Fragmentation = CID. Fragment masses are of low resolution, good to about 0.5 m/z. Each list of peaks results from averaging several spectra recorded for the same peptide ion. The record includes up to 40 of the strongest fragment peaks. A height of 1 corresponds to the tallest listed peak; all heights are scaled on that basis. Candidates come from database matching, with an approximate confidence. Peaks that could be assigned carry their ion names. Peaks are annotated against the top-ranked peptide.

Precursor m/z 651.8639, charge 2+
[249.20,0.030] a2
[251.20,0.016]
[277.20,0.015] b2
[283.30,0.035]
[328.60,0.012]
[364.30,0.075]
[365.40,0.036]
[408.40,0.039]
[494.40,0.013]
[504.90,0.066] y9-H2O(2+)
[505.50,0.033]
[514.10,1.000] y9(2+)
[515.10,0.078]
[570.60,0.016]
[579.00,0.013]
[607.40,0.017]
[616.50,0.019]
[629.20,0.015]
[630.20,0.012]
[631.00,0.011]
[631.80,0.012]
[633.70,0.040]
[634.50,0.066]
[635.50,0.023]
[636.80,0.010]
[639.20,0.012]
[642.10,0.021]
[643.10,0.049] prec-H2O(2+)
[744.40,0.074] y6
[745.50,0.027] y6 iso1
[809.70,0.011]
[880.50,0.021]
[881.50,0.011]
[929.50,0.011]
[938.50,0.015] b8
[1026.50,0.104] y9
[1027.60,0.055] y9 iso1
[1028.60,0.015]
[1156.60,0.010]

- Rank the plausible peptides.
  * YLPGKHIEFAK | 99%

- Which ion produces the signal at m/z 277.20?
  The ion b2 gives the peak at m/z 277.20; it corresponds to the first 2 residues (YL), charge 1+.

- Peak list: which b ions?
  b2 and b8.

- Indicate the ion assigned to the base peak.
  At m/z 514.10 the ion is y9(2+), which denotes the last 9 residues (PGKHIEFAK), charge 2+.